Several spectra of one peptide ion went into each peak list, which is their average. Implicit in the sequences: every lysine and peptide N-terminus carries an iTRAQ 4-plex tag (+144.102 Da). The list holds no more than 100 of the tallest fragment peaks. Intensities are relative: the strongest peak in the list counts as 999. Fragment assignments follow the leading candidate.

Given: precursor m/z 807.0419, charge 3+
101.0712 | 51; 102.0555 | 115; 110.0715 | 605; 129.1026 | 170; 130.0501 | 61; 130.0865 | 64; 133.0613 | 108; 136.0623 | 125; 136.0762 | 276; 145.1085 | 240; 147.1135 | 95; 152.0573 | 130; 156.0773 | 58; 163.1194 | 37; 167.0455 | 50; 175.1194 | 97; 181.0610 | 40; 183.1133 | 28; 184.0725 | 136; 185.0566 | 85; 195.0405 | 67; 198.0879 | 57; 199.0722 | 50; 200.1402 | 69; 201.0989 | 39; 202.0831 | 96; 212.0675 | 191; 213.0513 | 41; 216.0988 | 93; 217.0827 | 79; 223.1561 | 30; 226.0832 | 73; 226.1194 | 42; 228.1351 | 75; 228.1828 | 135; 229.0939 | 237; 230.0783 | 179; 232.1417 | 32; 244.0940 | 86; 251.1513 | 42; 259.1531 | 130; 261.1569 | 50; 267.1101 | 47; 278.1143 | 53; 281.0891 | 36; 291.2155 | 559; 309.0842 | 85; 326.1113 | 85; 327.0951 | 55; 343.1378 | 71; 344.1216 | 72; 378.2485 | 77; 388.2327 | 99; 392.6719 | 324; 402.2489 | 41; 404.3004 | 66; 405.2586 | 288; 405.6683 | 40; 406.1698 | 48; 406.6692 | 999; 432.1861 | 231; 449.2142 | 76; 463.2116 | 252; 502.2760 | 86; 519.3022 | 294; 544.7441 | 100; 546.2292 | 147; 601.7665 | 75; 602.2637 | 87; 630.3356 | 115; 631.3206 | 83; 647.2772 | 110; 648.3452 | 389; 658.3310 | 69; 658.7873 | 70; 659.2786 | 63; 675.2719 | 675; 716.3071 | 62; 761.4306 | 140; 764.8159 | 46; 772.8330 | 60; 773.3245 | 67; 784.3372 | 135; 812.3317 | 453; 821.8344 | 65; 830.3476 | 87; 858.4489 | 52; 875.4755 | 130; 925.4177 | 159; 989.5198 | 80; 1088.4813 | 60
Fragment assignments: 291.22 [y1] | 405.26 [y2] | 519.30 [y3] | 648.35 [y4] | 761.43 [y5] | 875.48 [y6] | 989.52 [y7] | 432.19 [b3] | 546.23 [b4] | 675.27 [b5] | 812.33 [b6] | 406.67 [b6^2] | 925.42 [b7] | 463.21 [b7^2] | 1088.48 [b8] | 544.74 [b8^2] | 601.77 [b9^2] | 658.79 [b10^2] | 772.83 [b12^2] | 388.23 [y2-NH3] | 502.28 [y3-NH3] | 630.34 [y4-H2O] | 631.32 [y4-NH3] | 858.45 [y6-NH3] | 647.28 [a5] | 784.34 [a6] | 200.14 [int. NI-CO] | 201.10 [int. NN-CO] | 202.08 [int. DN-CO] | 216.10 [int. NE-CO] | 223.16 [int. HI-CO] | 226.08 [int. NE-H2O] | 228.14 [int. NI] | 229.09 [int. NN] | 230.08 [int. DN] | 244.09 [int. NE] | 251.15 [int. HI] | 267.11 [int. EH] | 278.11 [int. YN] | 343.14 [int. NNN] | 102.06 [imm(E)] | 110.07 [imm(H)] | 136.08 [imm(Y)] | 145.11 [whole tag] | 602.26 [b9^2+i] | 659.28 [b10^2+i] | 773.32 [b12^2+i]
Sequence: GDDNEHIYNNNNNIENNK
Estimated confidence: 99%
Bonds covered: 15 of 17

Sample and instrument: Sample source (organism): Plasmodium falciparum. Peptides were fragmented with HCD.